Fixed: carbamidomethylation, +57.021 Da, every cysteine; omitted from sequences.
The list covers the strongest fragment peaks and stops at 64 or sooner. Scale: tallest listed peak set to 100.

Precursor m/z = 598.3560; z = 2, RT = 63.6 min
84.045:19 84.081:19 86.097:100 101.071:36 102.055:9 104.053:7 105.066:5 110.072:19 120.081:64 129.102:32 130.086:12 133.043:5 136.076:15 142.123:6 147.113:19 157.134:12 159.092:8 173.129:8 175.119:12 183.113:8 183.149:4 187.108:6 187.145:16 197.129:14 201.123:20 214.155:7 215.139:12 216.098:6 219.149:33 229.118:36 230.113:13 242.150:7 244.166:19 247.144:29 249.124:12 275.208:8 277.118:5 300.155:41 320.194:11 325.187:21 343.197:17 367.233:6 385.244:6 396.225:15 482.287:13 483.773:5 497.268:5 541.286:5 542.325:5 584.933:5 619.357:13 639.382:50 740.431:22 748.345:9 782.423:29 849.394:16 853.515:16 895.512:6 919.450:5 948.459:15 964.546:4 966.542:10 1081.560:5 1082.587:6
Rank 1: LTQLTPGLQPK [99%]
PTMs: none; Chemical formula: C54H94N14O16; Order not shown by the fragments: L1-T2, G7-Q9
What each peak is: {"147.113": "y1", "244.166": "y2", "542.325": "y5", "639.382": "y6", "320.194": "y6^2+", "740.431": "y7", "853.515": "y8", "215.139": "b2", "343.197": "b3", "129.102": "y1-18", "130.086": "y1-17", "964.546": "y9-17", "482.287": "y9-18^2+", "197.129": "b2-18", "325.187": "b3-18", "187.145": "a2", "396.225": "internal-PGLQ", "84.045": "imm. Q-17", "84.081": "imm. K-17", "86.097": "imm. L/I", "101.071": "imm. Q"}
Likely co-fragmented peptide: LDAIYGTWKK (2+), giving b2 229.118, y2 275.208, b3 300.155, y5 619.357, y6 782.423, y8 966.542, y9 1081.560

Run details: Organism(s): Nematostella vectensis. The peptides come from proteins digested with trypsin. Mass spectrometer Q Exactive, fragmentation HCD.